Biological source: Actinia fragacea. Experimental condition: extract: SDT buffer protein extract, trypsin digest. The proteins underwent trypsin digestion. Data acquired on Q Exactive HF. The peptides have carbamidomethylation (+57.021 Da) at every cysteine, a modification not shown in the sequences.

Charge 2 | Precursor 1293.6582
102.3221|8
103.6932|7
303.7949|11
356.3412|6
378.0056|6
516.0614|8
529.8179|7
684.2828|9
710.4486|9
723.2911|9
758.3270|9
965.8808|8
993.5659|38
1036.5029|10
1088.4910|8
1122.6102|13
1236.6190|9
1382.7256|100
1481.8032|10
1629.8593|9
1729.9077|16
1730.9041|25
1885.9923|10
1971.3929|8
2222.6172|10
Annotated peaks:
y6+	710.4486
y9+	993.5659
y10+	1122.6102
y12+	1382.7256
y13+	1481.8032
y15+	1729.9077
y17+	1885.9923
b8+	758.3270
b7-NH3+	684.2828
b11-NH3+	1088.4910
y15+ 13C	1730.9041
Candidate: VNDDGSLGVTFVPYEPGEHLISIK
P(correct): 0.90
Other candidates: -
Modified residues: none | Molecular formula: C117H180N28O38 | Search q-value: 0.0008 | Order taken from the database: V1-L7, T10-F11, P13-Y14, P16-E18, H19-K24